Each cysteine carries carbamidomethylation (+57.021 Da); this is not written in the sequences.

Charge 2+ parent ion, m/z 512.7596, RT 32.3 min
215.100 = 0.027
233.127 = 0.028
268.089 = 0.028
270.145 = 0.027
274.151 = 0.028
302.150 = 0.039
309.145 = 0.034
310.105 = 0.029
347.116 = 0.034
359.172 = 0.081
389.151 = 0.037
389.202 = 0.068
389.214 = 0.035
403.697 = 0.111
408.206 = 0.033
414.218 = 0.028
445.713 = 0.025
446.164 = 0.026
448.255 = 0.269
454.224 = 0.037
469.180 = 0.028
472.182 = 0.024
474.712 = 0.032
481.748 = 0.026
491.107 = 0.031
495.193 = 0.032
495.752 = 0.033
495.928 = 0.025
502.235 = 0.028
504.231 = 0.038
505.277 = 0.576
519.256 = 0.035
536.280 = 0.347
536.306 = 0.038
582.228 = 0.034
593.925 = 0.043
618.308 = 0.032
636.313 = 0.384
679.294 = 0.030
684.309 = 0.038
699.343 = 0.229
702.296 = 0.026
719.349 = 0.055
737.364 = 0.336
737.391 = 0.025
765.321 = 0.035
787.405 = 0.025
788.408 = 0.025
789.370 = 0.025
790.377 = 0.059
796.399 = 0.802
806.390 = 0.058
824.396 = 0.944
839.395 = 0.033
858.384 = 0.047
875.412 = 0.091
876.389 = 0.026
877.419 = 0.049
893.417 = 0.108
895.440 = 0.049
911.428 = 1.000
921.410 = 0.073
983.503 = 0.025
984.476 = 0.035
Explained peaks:
911.43: y9
824.40: y8
505.28: y5
636.31: y6
737.36: y7
448.26: y4
403.70: y8-H2O^2
893.42: y9-H2O
359.17: int(GPGF)
389.20: b4
806.39: y8-H2O
719.35: y7-H2O
302.15: int(PGF)
502.24: b5-H2O
270.15: b3-H2O
Suggested sequence: LSSTMGPGFK (secure)
Mods: none
Molecular formula: C45H73N11O14S
Theoretical neutral mass: 1023.5059 Da
Error: -1.2 ppm
Intensity explained: 58%
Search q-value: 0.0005
Protein: Large ribosomal subunit protein uL1 (rplA, B8H0P3)
Protein positions: 212-221
Organism: Caulobacter vibrioides
Precursor neutral mass: 1023.505 Da
Specificity: one end was not made by the enzyme

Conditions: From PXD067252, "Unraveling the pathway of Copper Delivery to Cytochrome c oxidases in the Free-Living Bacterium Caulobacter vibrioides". Sample source (organism): Caulobacter vibrioides NA1000. Conditions of this sample: strain: NA1000; material: whole cells. Proteins were digested with trypsin. Source instrument: timsTOF Pro.